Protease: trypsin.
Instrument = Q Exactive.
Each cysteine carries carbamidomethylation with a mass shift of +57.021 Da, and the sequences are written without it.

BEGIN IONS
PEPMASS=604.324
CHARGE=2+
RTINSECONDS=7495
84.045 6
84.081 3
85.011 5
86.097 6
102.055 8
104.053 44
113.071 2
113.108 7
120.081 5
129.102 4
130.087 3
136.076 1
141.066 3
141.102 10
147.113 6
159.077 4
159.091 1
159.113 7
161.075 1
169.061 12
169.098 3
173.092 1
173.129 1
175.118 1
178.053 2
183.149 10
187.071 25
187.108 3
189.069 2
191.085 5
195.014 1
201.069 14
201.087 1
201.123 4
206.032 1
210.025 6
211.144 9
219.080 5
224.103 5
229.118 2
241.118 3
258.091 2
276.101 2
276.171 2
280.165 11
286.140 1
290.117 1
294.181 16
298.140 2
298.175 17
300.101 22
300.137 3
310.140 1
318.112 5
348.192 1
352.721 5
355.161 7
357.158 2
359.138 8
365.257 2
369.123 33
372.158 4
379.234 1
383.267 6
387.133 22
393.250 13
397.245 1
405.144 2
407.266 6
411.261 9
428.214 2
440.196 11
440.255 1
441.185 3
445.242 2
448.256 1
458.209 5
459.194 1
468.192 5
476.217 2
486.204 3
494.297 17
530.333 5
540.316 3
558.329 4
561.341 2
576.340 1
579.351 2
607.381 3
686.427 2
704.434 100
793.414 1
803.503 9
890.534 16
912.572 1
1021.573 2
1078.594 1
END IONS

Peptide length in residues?
The peptide has 11 residues.

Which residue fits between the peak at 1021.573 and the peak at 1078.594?
The step is 57.021; glycine (G) has residue mass 57.021 and matches it.

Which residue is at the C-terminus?
Lysine, K.

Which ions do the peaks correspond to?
[(147.113, "y1 +K"), (294.181, "y2 +F"), (407.266, "y3 +I"), (494.297, "y4 +S"), (607.381, "y5 +I"), (704.434, "y6 +P"), (352.721, "y6^2"), (803.503, "y7 +V"), (890.534, "y8 +S"), (1021.573, "y9 +M"), (1078.594, "y10 +G"), (187.071, "b2 +EG"), (318.112, "b3 +M"), (405.144, "b4 +S"), (129.102, "y1-H2O"), (130.087, "y1-NH3"), (276.171, "y2-H2O"), (686.427, "y6-H2O"), (393.250, "y7-H2O^2"), (169.061, "b2-H2O"), (300.101, "b3-H2O"), (387.133, "b4-H2O"), (486.204, "b5-H2O"), (102.055, "a1"), (159.077, "a2"), (290.117, "a3"), (159.113, "int. SV-CO"), (161.075, "int. GM-CO"), (169.098, "int. SV-H2O"), (173.129, "int. IS-CO"), (183.149, "int. PI-CO"), (187.108, "int. SV"), (189.069, "int. GM"), (191.085, "int. MS-CO"), (201.069, "int. MS-H2O"), (201.123, "int. IS"), (211.144, "int. PI"), (219.080, "int. MS"), (258.091, "int. GMS-H2O"), (276.101, "int. GMS"), (280.165, "int. PIS-H2O"), (298.175, "int. PIS"), (348.192, "int. SIF"), (397.245, "int. SVPI"), (411.261, "int. PISI"), (558.329, "int. PISIF"), (84.045, "E-H2O immonium"), (84.081, "K-NH3 immonium"), (86.097, "L/I immonium"), (104.053, "M immonium"), (120.081, "F immonium")]

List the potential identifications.
EGMSVPISIFK - confident